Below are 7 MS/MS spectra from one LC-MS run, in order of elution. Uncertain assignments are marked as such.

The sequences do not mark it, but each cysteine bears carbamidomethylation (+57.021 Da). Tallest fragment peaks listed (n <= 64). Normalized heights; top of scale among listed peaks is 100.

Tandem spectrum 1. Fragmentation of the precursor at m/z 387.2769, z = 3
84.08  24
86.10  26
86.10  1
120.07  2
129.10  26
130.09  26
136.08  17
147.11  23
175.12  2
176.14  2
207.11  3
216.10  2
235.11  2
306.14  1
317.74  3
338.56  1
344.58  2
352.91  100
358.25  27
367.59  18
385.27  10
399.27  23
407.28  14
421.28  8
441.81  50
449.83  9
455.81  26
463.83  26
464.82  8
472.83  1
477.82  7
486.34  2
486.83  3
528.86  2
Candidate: not identified
Measured neutral mass: 1158.809 Da

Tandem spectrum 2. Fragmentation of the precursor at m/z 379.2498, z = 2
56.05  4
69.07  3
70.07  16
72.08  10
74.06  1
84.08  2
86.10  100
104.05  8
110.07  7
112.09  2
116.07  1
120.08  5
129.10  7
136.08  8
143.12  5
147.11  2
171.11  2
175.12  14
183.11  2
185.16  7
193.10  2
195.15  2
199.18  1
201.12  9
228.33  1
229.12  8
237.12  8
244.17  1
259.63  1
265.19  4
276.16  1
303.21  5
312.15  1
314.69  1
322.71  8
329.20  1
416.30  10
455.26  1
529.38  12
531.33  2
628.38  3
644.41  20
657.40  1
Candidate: no reliable match
Measured neutral mass: 756.485 Da

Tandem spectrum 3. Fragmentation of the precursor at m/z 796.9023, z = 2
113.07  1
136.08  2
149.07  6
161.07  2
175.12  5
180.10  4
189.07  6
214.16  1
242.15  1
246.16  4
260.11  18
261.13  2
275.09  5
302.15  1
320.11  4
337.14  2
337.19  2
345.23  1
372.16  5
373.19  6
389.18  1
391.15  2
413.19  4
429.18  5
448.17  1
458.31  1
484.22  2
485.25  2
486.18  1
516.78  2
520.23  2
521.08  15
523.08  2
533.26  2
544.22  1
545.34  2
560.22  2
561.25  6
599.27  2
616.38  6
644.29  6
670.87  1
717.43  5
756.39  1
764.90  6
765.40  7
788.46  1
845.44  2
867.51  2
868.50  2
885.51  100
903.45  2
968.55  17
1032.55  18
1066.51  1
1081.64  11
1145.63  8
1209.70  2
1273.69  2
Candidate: GMMQLM[Oxidation]PATASLVAR (99%)
Modified residues: oxidation on M6
Measured neutral mass: 1591.790 Da
Residues whose order the peaks leave open: G1-M2
Fragment ions:
175.12,y1+
246.16,y2+
345.23,y3+
458.31,y4+
545.34,y5+
616.38,y6+
717.43,y7+
788.46,y8+
885.51,y9+
1032.55,y10+
516.78,y10++
1145.63,y11+
1273.69,y12+
189.07,b2+
320.11,b3+
448.17,b4+
561.25,b5+
867.51,y9-H2O+
868.50,y9-NH3+
968.55,y10-CH4SO+
1209.70,y12-CH4SO+
544.22,b5-NH3+
644.29,b6-CH4SO+
161.07,a2+
533.26,a5+
764.90,p-CH4SO++
214.16,int. QL-CO
242.15,int. QL
260.11,int. MQ
261.13,int. LM[Oxidation]
373.19,int. MQL
389.18,int. QLM[Oxidation]
391.15,int. MMQ
520.23,int. MQLM[Oxidation]
765.40,p-CH4SO++ iso1

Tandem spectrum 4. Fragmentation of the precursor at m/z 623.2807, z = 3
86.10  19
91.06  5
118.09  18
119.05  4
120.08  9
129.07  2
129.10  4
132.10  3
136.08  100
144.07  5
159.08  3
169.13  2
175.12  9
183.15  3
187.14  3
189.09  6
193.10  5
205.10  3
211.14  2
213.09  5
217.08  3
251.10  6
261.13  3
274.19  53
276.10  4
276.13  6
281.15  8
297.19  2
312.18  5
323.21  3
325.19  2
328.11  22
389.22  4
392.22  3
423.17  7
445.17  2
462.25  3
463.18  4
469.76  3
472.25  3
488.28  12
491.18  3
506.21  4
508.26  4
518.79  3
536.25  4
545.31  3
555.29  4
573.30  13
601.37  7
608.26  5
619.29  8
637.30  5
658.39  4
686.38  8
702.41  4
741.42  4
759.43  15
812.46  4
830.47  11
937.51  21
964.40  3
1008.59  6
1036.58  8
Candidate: unidentified
Measured neutral mass: 1866.820 Da
Some peaks fit a peptide that may have been co-isolated: DTSLRLPPGVAGTIVDVR (3+), giving y1+ 175.12, b2+ 217.08, y2+ 274.19, y4+ 488.28, b5+ 573.30, y5+ 601.37, b6+ 686.38, y6+ 702.41, y7+ 759.43, y8+ 830.47, b9+ 937.51, b10+ 1036.58

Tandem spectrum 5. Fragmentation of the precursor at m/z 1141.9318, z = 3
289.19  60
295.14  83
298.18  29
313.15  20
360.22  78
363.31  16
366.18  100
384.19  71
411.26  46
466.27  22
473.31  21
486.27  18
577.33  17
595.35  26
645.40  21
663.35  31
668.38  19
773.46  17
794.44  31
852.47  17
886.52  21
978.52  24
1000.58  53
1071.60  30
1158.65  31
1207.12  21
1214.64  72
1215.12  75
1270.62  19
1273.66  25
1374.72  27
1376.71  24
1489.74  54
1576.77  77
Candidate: not identified
Measured neutral mass: 3422.774 Da

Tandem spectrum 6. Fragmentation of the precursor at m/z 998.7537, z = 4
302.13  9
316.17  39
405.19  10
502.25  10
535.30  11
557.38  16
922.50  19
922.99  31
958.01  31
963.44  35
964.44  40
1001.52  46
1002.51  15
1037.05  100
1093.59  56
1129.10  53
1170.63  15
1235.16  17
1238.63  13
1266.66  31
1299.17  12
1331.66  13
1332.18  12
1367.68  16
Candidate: MIAWFGGAEPVTAEGAM[Oxidation]ALASAYQAIGQNPQATDLIRR (90%)
Modified residues: oxidation on M17
Measured neutral mass: 3990.986 Da
Residues whose order the peaks leave open: M1-A3, F5-E9, P10-A13, G15-M17, Y23-N29, P30-D34, L35-R38
Fragment ions:
557.38,y4+
535.30,y9++
922.50,y16++
958.01,y17++
1001.52,y18++
1037.05,y19++
1093.59,y20++
1129.10,y21++
1266.66,y24++
316.17,b3+
502.25,b4+
963.44,b9+
1331.66,b13+
302.13,int. TAE
405.19,int. AWF
922.99,y16++ iso1
964.44,b9+ iso1

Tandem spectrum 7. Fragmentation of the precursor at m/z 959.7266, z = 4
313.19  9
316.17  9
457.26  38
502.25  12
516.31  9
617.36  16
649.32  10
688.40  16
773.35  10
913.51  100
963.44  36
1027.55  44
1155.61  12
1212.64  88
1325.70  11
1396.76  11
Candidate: MIAWFGGAEPVTAEGAM[Oxidation]ALASAYQAIGQNPQATDLIR (90%)
Modified residues: oxidation on M17
Measured neutral mass: 3834.877 Da
Residues whose order the peaks leave open: M1-A3, G6-E9, P10-Q24, P30-Q31, D34-R37
Fragment ions:
516.31,y4+
617.36,y5+
688.40,y6+
913.51,y8+
457.26,y8++
1027.55,y9+
1155.61,y10+
1212.64,y11+
1325.70,y12+
1396.76,y13+
316.17,b3+
502.25,b4+
649.32,b5+
963.44,b9+
313.19,int. QAI

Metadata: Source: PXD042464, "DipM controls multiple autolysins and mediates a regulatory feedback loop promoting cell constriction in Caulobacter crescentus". Organism: Caulobacter vibrioides. The protease here was trypsin. The measurements used Q Exactive Plus as the mass spectrometer and HCD for fragmentation.